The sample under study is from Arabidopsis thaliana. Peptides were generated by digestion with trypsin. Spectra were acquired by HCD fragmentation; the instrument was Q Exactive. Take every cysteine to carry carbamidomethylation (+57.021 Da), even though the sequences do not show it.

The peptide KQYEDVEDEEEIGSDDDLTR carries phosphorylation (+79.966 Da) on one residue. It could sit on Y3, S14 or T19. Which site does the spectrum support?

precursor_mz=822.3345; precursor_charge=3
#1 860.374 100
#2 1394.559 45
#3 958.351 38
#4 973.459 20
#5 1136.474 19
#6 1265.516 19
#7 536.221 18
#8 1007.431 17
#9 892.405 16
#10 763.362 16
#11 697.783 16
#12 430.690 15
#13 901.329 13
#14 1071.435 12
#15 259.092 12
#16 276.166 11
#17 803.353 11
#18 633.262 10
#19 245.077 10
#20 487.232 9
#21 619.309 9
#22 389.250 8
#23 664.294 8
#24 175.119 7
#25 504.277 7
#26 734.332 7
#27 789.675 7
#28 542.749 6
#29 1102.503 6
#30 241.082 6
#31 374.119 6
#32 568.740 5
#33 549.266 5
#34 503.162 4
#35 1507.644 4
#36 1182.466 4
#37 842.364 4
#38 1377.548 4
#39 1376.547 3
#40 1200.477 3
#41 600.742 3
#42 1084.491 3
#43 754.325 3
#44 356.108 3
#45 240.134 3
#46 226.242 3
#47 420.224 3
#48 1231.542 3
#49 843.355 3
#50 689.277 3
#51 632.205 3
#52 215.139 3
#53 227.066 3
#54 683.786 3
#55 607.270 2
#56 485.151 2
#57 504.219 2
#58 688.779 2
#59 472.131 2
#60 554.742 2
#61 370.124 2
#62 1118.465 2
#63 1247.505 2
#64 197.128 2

site: S14 | peptide: KQYEDVEDEEEIGS[+79.9663]DDDLTR. y(2) at 276.166, y(3) at 389.250 and y(5) at 619.309: consistent with S14, not with T19. Fits S14, not Y3: y(8) at 958.351, b(9) at 1136.474 and b(11) at 1394.559.

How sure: 99%
Peak assignments: 860.374: y(8)-H3PO4, 1394.559: b(11), 958.351: y(8), 973.459: y(9)-H3PO4, 1136.474: b(9), 1265.516: b(10), 536.221: y(9)^2+, 1007.431: b(8), 892.405: b(7), 763.362: b(6), 697.783: b(11)^2+, 430.690: y(8)-H3PO4^2+, 901.329: y(7), 1071.435: y(9), 259.092: internal EE, 276.166: y(2), 803.353: y(7)-H3PO4, 633.262: b(10)^2+, 245.077: internal ED, 487.232: y(9)-H3PO4^2+, 619.309: y(5), 389.250: y(3), 664.294: b(5), 175.119: y(1), 504.277: y(4), 734.332: y(6), 789.675: parent-H3PO4^3+, 1102.503: y(10)-H3PO4, 241.082: internal EE-H2O, 374.119: internal EDE, 568.740: b(9)^2+, 549.266: b(4), 503.162: internal EDEE, 1507.644: b(12), 1182.466: y(10)-H2O, 1377.548: b(11)-H2O iso1, 1376.547: b(11)-H2O, 1200.477: y(10), 600.742: y(10)^2+, 754.325: b(12)^2+, 356.108: internal EDE-H2O, 240.134: b(2)-NH3, 420.224: b(3), 1231.542: y(11)-H3PO4, 689.277: b(11)-H2O^2+ iso1, 215.139: internal LT, 227.066: internal ED-H2O, 504.219: b(8)^2+, 688.779: b(11)-H2O^2+, 1118.465: b(9)-H2O, 1247.505: b(10)-H2O, 197.128: internal LT-H2O